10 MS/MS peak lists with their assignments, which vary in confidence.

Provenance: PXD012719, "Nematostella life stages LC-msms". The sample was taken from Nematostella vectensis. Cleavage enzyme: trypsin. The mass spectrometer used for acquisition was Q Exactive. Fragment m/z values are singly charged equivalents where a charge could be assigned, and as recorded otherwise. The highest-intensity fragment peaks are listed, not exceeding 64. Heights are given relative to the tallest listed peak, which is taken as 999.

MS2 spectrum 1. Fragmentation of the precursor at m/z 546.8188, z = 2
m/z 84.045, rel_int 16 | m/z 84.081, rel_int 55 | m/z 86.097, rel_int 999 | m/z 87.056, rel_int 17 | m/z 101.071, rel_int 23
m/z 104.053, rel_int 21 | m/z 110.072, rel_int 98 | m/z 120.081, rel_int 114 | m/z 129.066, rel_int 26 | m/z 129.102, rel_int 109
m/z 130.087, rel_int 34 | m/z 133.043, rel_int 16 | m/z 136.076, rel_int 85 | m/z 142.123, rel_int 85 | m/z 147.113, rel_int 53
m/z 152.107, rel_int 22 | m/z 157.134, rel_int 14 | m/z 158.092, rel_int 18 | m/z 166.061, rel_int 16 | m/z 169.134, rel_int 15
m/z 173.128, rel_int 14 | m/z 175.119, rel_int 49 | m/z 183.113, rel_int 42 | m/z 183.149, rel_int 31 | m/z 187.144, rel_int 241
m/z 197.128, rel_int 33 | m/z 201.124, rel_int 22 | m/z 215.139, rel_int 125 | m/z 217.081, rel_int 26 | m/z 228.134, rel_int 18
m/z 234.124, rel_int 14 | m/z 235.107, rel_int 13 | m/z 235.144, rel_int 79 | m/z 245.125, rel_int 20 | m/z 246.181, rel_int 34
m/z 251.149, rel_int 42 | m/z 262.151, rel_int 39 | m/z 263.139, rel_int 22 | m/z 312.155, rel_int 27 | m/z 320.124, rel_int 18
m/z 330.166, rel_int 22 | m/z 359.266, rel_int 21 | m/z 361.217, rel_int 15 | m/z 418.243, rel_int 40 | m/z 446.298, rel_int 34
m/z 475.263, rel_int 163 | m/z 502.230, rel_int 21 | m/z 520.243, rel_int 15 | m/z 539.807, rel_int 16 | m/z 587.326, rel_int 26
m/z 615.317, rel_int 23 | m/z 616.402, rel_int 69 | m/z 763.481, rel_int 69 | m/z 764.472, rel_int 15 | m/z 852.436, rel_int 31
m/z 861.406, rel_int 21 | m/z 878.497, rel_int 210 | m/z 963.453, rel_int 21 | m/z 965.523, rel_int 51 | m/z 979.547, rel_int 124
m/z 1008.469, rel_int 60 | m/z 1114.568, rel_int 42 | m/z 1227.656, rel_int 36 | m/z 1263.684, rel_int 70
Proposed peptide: ITDFGLSIVK [0.99]
Molecular formula: C51H85N11O15
Protein's organism: Nematostella vectensis
Matched peaks: {"147.113": "y1", "246.181": "y2", "359.266": "y3", "446.298": "y4", "616.402": "y6", "878.497": "y8", "979.547": "y9", "215.139": "b2", "330.166": "b3", "129.102": "y1-H2O", "130.087": "y1-NH3", "197.128": "b2-H2O", "312.155": "b3-H2O", "187.144": "a2", "173.128": "LS-CO internal", "183.113": "LS-H2O internal", "201.124": "LS internal", "217.081": "TD internal", "320.124": "DFG internal", "84.081": "K-NH3 immonium", "86.097": "L/I immonium", "120.081": "F immonium"}

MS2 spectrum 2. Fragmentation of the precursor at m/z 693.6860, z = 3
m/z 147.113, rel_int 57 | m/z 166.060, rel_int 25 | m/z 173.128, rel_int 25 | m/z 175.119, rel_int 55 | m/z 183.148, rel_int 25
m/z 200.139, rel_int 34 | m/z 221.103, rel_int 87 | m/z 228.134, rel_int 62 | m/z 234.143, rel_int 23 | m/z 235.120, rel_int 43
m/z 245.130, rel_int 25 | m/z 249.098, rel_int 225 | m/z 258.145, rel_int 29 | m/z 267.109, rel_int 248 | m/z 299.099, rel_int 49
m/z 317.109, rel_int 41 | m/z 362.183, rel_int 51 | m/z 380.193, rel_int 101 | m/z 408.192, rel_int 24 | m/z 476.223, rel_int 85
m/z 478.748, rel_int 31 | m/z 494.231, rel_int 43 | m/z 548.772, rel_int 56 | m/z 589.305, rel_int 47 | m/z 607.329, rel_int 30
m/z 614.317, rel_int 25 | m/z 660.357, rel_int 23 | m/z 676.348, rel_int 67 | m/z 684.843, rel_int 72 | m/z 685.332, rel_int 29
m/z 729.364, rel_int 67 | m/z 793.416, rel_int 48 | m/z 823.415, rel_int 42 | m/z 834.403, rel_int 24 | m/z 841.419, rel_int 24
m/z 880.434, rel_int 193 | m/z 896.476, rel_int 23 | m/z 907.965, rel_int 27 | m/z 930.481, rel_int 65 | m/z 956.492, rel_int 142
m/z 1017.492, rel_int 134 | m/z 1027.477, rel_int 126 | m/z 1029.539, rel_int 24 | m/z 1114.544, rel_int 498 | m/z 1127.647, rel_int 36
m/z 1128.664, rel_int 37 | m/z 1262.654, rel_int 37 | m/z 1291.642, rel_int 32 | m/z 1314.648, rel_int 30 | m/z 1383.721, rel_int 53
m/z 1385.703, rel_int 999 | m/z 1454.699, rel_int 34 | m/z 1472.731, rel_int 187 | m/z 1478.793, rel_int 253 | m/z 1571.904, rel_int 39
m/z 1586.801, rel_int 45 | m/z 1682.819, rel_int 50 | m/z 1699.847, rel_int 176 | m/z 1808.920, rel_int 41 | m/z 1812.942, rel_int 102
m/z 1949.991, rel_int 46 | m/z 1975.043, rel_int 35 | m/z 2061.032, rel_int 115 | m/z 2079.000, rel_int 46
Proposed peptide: EHINIGTSLPHGFTATMPR [0.99]
Molecular formula: C91H143N27O27S
Protein's organism: Nematostella vectensis
Matched peaks: {"175.119": "y1", "676.348": "y6", "823.415": "y7", "880.434": "y8", "1017.492": "y9", "1114.544": "y10", "614.317": "y11²⁺", "1314.648": "y12", "1472.731": "y14", "793.416": "y15²⁺", "1699.847": "y16", "1812.942": "y17", "1949.991": "y18", "267.109": "b2", "380.193": "b3", "494.231": "b4", "607.329": "b5", "548.772": "y10-H2O²⁺", "1682.819": "y16-NH3", "841.419": "y16-H2O²⁺", "249.098": "b2-H2O", "362.183": "b3-H2O", "476.223": "b4-H2O", "589.305": "b5-H2O", "834.403": "b8-H2O", "1385.703": "b13-H2O", "200.139": "IN-CO internal", "228.134": "IN internal", "235.120": "PH internal"}

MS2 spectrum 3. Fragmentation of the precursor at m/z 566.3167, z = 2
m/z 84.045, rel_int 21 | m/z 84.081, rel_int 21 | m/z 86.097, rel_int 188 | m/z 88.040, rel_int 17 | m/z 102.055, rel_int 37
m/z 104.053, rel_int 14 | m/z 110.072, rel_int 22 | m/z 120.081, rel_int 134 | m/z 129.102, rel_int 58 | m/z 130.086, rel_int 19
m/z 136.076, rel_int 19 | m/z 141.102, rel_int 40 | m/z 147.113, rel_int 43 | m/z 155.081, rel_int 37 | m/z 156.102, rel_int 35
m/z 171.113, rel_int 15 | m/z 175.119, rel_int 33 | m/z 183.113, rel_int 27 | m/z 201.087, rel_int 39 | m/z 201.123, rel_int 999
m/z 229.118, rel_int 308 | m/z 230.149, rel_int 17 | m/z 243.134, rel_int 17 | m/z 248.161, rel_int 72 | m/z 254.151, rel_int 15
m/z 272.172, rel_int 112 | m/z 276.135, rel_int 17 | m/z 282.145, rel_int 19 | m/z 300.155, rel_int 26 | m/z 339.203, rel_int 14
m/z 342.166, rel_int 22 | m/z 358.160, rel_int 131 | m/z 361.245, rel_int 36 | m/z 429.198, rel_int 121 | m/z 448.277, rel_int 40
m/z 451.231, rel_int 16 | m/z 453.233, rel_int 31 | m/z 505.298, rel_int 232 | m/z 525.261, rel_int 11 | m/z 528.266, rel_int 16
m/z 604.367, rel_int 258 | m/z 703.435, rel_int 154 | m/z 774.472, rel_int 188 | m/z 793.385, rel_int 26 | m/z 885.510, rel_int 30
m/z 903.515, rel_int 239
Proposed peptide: DIEAVVGSLTK [0.99]
Molecular formula: C49H86N12O18
Protein's organism: Nematostella vectensis
Matched peaks: {"147.113": "y1", "248.161": "y2", "361.245": "y3", "448.277": "y4", "505.298": "y5", "604.367": "y6", "703.435": "y7", "774.472": "y8", "903.515": "y9", "229.118": "b2", "358.160": "b3", "429.198": "b4", "528.266": "b5", "129.102": "y1-H2O", "130.086": "y1-NH3", "230.149": "y2-H2O", "885.510": "y9-H2O", "88.040": "a1", "201.123": "a2", "171.113": "AV internal", "201.087": "EA internal", "243.134": "IE internal", "282.145": "EAV-H2O internal", "300.155": "EAV internal", "84.045": "E-H2O immonium", "84.081": "K-NH3 immonium", "86.097": "L/I immonium", "102.055": "E immonium"}

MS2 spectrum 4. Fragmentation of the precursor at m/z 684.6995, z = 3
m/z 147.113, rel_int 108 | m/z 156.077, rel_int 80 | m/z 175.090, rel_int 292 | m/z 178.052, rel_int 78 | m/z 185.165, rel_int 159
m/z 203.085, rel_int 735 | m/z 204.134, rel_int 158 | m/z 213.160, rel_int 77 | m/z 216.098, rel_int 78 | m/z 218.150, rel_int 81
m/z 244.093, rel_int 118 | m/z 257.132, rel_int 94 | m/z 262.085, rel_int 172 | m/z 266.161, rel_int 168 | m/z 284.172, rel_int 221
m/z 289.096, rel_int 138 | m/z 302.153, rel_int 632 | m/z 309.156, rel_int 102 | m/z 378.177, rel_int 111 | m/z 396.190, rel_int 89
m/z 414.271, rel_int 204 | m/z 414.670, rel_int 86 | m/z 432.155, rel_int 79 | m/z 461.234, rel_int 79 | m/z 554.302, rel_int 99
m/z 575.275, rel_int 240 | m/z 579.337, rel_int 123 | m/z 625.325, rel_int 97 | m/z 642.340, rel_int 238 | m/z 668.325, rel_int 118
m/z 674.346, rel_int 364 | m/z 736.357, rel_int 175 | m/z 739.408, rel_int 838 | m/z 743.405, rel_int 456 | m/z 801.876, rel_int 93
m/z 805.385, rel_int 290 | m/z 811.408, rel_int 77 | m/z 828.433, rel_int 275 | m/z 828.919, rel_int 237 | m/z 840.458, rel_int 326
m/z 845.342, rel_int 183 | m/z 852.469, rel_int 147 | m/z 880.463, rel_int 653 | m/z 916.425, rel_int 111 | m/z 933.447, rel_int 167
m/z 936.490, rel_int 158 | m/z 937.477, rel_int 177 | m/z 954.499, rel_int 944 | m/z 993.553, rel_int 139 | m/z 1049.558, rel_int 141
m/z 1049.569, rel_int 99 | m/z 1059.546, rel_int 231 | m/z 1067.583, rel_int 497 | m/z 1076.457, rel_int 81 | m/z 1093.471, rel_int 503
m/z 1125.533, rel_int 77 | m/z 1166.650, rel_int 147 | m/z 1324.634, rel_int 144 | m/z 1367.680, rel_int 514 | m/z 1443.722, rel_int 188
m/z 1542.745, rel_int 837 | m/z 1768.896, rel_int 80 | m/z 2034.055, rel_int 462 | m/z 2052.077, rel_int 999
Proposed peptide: RVTSIADHLNC[+57.0215]GFALIHK [0.99]
Molecular formula: C90H146N28O25S
Protein's organism: Nematostella vectensis
Matched peaks: {"147.113": "y1", "284.172": "y2", "1059.546": "y9", "743.405": "b7", "880.463": "b8", "993.553": "b9", "554.302": "b10²⁺", "1324.634": "b12", "736.357": "b13²⁺", "1542.745": "b14", "828.433": "b15²⁺", "1768.896": "b16", "266.161": "y2-H2O", "852.469": "a8", "2052.077": "p"}

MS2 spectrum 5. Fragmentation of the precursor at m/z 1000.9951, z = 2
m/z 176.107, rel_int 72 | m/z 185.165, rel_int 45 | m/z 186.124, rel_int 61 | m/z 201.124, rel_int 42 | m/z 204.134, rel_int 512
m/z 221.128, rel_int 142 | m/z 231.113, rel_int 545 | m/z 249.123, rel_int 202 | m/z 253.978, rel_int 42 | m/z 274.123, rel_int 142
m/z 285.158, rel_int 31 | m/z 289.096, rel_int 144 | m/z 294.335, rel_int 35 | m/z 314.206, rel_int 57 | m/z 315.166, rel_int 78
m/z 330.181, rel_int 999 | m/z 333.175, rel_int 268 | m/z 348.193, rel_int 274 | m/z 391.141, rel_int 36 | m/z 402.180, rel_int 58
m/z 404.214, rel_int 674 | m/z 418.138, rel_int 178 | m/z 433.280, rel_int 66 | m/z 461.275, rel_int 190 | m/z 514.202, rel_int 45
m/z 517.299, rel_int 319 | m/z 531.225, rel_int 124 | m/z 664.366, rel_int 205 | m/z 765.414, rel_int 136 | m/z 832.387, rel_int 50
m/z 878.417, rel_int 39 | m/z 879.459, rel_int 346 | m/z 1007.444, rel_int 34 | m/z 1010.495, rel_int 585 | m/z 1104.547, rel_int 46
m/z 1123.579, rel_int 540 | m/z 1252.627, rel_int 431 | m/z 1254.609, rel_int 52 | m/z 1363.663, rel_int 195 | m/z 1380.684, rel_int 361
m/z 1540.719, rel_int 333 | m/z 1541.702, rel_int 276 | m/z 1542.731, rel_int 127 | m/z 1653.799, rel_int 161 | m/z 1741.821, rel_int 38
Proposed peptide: FTVLC[+57.0215]QELMNTFIAEGK [0.99]
Molecular formula: C89H141N21O27S2
Matched peaks: {"204.134": "y2", "333.175": "y3", "404.214": "y4", "517.299": "y5", "664.366": "y6", "765.414": "y7", "879.459": "y8", "1010.495": "y9", "1123.579": "y10", "1252.627": "y11", "1380.684": "y12", "1540.719": "y13", "1653.799": "y14", "249.123": "b2", "348.193": "b3", "461.275": "b4", "878.417": "b7", "186.124": "y2-H2O", "315.166": "y3-H2O", "1363.663": "y12-NH3", "231.113": "b2-H2O", "330.181": "b3-H2O", "221.128": "a2", "433.280": "a4", "201.124": "TV internal", "274.123": "LC[+57.0215] internal", "289.096": "C[+57.0215]Q internal", "314.206": "TVL internal", "402.180": "LC[+57.0215]Q internal", "418.138": "C[+57.0215]QE internal", "531.225": "LC[+57.0215]QE internal"}

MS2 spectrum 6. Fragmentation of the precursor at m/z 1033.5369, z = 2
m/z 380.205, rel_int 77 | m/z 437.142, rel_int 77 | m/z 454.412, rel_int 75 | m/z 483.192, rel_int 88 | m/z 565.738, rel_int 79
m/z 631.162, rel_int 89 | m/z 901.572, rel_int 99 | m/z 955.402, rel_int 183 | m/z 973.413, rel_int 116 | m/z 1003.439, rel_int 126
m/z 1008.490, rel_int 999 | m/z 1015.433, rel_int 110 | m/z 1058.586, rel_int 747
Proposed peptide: FLVGVVGTDGLIKSDETC[+57.0215]R [0.60]; else none of these [0.40]
Matched peaks: {"1008.490": "y8", "1058.586": "b11"}

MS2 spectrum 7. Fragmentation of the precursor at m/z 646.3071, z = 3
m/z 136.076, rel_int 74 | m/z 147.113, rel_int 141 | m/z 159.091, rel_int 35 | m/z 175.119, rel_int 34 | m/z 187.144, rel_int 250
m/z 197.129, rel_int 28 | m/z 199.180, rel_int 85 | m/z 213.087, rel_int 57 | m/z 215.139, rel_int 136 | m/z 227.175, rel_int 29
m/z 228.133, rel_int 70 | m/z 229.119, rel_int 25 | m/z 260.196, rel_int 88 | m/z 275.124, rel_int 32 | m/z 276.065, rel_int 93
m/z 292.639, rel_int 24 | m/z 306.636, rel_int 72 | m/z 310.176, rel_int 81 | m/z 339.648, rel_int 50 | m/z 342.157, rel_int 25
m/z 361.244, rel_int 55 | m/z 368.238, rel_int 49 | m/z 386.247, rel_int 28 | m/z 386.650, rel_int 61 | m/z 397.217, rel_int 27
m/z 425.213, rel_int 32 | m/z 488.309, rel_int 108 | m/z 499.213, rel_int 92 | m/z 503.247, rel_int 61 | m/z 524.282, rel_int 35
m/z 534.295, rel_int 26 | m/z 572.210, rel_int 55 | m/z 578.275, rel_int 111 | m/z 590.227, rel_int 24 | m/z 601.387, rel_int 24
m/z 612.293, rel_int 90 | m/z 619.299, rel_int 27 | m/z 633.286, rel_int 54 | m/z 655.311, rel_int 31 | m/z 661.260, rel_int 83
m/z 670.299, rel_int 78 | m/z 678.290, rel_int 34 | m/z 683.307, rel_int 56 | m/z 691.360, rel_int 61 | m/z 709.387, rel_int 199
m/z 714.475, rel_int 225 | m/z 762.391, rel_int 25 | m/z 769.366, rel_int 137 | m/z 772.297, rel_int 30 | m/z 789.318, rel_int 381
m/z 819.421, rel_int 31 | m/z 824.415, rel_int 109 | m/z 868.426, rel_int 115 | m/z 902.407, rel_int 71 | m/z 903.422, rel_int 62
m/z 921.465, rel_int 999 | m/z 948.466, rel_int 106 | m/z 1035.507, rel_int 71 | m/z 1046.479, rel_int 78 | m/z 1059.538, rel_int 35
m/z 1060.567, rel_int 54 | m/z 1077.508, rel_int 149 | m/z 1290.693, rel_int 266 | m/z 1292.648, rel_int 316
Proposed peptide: DC[+57.0215]DKAAQINPDSAQIYK [0.99]
Molecular formula: C81H129N23O30S
Protein's organism: Nematostella vectensis
Matched peaks: {"147.113": "y1", "310.176": "y2", "709.387": "y6", "824.415": "y7", "921.465": "y8", "1035.507": "y9", "276.065": "b2", "590.227": "b5", "661.260": "b6", "789.318": "b7", "902.407": "b8", "534.295": "y4-NH3", "572.210": "b5-H2O", "772.297": "b7-NH3", "386.650": "b7-NH3²⁺", "213.087": "PD internal", "228.133": "IN internal", "499.213": "PDSAQ internal", "136.076": "Y immonium"}

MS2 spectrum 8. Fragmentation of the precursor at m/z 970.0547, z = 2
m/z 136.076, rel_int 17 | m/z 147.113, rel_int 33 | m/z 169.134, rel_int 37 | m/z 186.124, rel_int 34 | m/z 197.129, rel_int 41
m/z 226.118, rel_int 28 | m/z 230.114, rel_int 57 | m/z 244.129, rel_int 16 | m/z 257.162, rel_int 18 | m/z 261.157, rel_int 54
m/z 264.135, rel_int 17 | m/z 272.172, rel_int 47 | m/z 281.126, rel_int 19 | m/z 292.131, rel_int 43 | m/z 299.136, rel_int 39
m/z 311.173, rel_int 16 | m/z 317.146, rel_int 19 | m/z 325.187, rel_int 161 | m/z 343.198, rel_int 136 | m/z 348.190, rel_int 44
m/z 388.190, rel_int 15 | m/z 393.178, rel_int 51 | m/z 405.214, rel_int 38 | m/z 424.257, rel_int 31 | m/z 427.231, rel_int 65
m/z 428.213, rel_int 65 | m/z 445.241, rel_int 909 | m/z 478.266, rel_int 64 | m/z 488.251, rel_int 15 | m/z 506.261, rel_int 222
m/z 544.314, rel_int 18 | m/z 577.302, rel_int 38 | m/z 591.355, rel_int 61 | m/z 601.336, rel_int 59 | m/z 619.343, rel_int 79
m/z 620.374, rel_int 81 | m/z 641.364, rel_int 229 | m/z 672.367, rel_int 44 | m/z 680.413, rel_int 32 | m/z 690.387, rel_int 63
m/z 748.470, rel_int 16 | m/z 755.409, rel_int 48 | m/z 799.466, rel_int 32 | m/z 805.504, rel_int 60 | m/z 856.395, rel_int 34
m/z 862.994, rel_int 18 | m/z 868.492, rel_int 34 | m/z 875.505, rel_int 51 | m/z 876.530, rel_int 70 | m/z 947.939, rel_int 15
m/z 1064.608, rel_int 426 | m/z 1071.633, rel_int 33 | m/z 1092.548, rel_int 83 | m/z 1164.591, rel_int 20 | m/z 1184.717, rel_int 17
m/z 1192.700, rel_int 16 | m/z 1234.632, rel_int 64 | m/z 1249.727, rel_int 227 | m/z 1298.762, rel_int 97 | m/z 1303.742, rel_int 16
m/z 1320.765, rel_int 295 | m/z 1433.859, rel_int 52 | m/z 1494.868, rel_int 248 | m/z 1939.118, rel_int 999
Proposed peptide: LTQYIAGKPVLNPVPSNK [0.99]
Molecular formula: C89H147N23O25
Protein's organism: Nematostella vectensis
Matched peaks: {"147.113": "y1", "261.157": "y2", "348.190": "y3", "445.241": "y4", "544.314": "y5", "641.364": "y6", "755.409": "y7", "868.492": "y8", "1064.608": "y10", "1192.700": "y11", "1249.727": "y12", "1320.765": "y13", "1433.859": "y14", "862.994": "y16²⁺", "343.198": "b3", "506.261": "b4", "619.343": "b5", "690.387": "b6", "875.505": "b8", "1071.633": "b10", "1184.717": "b11", "1298.762": "b12", "1494.868": "b14", "244.129": "y2-NH3", "427.231": "y4-H2O", "428.213": "y4-NH3", "1303.742": "y13-NH3", "197.129": "b2-H2O", "325.187": "b3-H2O", "488.251": "b4-H2O", "601.336": "b5-H2O", "672.367": "b6-H2O", "478.266": "b9-NH3²⁺", "591.355": "a5", "1939.118": "p", "186.124": "GK internal", "230.114": "TQ internal", "257.162": "AGK internal", "264.135": "QY-CO internal", "281.126": "PSN-H2O internal", "292.131": "QY internal", "299.136": "PSN internal", "311.173": "NPV internal", "393.178": "TQY internal", "405.214": "QYI internal", "424.257": "PVLN internal", "620.374": "PVLNPV internal", "136.076": "Y immonium"}

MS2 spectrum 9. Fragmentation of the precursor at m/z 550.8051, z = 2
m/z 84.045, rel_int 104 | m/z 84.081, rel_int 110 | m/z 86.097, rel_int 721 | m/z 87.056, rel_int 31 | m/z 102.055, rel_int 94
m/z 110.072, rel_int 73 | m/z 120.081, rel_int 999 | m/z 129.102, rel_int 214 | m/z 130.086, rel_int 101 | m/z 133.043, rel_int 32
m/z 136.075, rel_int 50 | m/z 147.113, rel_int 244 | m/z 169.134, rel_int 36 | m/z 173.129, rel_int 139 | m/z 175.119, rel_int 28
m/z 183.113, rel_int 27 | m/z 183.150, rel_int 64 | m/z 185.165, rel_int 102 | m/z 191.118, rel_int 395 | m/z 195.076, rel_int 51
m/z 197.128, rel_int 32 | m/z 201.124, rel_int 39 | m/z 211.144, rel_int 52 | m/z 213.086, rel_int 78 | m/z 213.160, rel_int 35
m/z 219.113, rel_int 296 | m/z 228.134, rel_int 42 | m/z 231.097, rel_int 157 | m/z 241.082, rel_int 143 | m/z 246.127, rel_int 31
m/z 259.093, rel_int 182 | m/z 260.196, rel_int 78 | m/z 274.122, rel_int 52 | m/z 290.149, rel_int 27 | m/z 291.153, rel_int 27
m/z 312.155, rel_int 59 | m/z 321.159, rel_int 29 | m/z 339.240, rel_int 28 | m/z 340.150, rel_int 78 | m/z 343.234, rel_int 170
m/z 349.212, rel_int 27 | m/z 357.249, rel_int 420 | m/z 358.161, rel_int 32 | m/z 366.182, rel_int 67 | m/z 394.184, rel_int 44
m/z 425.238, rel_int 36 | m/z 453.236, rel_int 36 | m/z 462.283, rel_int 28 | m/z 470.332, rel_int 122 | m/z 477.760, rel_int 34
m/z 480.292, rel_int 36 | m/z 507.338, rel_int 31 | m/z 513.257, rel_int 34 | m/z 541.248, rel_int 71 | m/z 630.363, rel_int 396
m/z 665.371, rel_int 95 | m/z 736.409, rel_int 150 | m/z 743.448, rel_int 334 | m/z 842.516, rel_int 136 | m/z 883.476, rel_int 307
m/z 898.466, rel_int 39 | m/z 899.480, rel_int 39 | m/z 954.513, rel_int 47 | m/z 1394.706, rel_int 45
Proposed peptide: EEVIC[+57.0215]LPLK [0.99]
Molecular formula: C49H85N11O15S
Matched peaks: {"147.113": "y1", "260.196": "y2", "357.249": "y3", "470.332": "y4", "630.363": "y5", "743.448": "y6", "842.516": "y7", "259.093": "b2", "358.161": "b3", "129.102": "y1-H2O", "130.086": "y1-NH3", "339.240": "y3-H2O", "241.082": "b2-H2O", "340.150": "b3-H2O", "453.236": "b4-H2O", "102.055": "a1", "231.097": "a2", "183.150": "LP-CO internal", "185.165": "VI-CO internal", "211.144": "LP internal", "213.160": "VI internal", "246.127": "IC[+57.0215]-CO internal", "274.122": "IC[+57.0215] internal", "84.045": "E-H2O immonium", "84.081": "K-NH3 immonium", "86.097": "L/I immonium", "133.043": "C(cam) immonium"}

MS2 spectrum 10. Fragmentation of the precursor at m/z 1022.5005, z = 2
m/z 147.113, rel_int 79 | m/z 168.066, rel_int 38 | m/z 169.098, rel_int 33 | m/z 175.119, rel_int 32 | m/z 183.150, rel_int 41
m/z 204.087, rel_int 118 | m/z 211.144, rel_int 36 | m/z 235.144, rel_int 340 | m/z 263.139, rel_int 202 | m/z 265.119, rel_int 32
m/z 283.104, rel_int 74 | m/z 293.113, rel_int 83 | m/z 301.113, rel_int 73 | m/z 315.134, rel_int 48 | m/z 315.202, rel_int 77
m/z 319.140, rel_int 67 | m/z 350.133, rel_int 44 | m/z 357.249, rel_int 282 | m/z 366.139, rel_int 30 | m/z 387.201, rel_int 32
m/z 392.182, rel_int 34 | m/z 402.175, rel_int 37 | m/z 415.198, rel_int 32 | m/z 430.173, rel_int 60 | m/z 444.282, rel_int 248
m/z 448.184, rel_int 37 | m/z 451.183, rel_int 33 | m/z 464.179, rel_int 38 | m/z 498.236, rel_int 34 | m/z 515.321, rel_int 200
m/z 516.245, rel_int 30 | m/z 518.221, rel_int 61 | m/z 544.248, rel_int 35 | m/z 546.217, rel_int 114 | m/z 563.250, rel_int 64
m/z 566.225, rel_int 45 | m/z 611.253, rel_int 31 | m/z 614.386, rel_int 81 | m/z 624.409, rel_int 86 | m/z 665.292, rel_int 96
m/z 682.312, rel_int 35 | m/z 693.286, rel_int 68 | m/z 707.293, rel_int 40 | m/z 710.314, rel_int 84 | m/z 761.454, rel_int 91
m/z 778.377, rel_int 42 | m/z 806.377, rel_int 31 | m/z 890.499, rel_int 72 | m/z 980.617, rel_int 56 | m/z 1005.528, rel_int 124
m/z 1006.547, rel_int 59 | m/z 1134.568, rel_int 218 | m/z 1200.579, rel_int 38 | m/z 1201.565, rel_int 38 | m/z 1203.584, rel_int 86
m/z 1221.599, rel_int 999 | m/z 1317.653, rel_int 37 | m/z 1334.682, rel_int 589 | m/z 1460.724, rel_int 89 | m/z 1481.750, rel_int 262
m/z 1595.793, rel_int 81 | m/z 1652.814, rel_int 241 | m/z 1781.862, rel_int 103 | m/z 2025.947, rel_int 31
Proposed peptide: VYEGNFLSEDEFVASPLK [0.99]
Molecular formula: C94H138N20O31
Protein's organism: Nematostella vectensis
Matched peaks: {"147.113": "y1", "357.249": "y3", "444.282": "y4", "515.321": "y5", "614.386": "y6", "761.454": "y7", "890.499": "y8", "1005.528": "y9", "1134.568": "y10", "1221.599": "y11", "1334.682": "y12", "1481.750": "y13", "1595.793": "y14", "1652.814": "y15", "1781.862": "y16", "263.139": "b2", "392.182": "b3", "563.250": "b5", "710.314": "b6", "1203.584": "y11-H2O", "1317.653": "y12-NH3", "546.217": "b5-NH3", "693.286": "b6-NH3", "806.377": "b7-NH3", "235.144": "a2", "183.150": "PL-CO internal", "211.144": "PL internal", "265.119": "YE-CO internal", "283.104": "EGN-H2O internal", "293.113": "YE internal", "301.113": "EGN internal", "319.140": "GNF internal", "350.133": "YEG internal", "448.184": "EGNF internal", "464.179": "YEGN internal"}